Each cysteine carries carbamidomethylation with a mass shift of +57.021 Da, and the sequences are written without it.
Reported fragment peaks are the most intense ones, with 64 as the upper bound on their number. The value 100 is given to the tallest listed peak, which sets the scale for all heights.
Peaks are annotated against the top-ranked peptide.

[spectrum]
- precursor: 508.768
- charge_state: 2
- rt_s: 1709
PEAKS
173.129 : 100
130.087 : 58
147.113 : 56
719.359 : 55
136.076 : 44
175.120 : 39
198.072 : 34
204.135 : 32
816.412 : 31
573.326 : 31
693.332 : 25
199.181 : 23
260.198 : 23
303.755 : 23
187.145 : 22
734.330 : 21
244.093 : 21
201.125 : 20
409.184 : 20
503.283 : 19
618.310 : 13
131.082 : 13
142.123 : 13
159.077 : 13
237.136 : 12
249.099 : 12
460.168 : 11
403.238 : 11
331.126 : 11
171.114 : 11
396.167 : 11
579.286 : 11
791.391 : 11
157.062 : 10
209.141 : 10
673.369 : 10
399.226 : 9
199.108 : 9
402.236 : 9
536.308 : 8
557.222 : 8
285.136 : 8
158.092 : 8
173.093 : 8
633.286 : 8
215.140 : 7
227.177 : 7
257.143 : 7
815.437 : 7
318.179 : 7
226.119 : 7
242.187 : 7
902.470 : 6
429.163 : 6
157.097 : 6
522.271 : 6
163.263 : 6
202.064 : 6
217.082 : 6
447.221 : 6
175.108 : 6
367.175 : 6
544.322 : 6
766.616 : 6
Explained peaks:
147.113: y1 +K
260.198: y2 +I
503.283: y4 +DQ
618.310: y5 +D
719.359: y6 +T
816.412: y7 +P
201.125: b2 +SI
399.226: b4 +PT
130.087: y1-NH3
242.187: y2-H2O
173.129: a2
429.163: int. PTDD
460.168: int. TDDQ
557.222: int. PTDDQ
Shortlist:
#1 SIPTDDQIK (prob. 0.99)
Modifications: none
Measured neutral mass: 1015.521 Da
Order not shown by the fragments: S1-I2, D6-Q7
Looks chimeric with: HVGDLGNVTADENGK (3+), giving y2 204.135, b2 237.136, y3 318.179, b4 409.184, y4 447.221, b5 522.271, b6 579.286, y6 633.286, b7 693.332, y7 734.330

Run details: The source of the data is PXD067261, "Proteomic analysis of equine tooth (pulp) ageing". The sample comes from Equus caballus. Conditions of this sample: material: dental pulp of cheek tooth; extract: guanidine hydrochloride extract. The proteins were cleaved with trypsin. The measurements were made on Q Exactive HF.